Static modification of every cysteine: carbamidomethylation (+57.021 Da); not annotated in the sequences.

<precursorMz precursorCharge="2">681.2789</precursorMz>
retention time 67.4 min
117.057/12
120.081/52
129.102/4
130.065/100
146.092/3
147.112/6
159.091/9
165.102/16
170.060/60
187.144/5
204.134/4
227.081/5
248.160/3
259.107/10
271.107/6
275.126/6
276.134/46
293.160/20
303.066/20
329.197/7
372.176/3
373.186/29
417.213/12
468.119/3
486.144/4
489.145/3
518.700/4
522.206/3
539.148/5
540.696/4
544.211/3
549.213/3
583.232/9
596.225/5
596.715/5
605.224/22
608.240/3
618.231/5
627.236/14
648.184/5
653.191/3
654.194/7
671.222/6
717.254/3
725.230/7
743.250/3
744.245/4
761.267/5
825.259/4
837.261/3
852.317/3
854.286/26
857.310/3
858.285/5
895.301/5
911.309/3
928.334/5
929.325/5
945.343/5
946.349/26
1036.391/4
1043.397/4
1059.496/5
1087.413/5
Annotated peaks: [(120.081, "imm(F)"), (129.102, "y1-H2O"), (147.112, "y1"), (159.091, "imm(W)"), (248.160, "y2"), (259.107, "b2-NH3"), (276.134, "b2"), (417.213, "y3-NH3"), (725.230, "b5-H2O")]
Interpretation: FQWDLNAWTK with an iron(III) ion in place of three protons (+52.911 Da); the site is not settled - 0.90
From protein: Transcription intermediary factor 1-beta (TRIM28, Q13263)
Species: Homo sapiens
Measured neutral mass: 1360.543 Da

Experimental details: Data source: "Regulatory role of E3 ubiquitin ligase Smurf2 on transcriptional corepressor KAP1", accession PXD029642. organism=Homo sapiens. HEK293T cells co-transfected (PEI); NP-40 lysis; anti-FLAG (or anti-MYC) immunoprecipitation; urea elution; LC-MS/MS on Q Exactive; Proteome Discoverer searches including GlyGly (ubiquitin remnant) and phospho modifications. Experimental condition: strain: HEK293T; material: cells; genotype: FLAG-KAP1 overexpression. Cleaved with trypsin. Fragmentation by HCD; spectra measured on Q Exactive.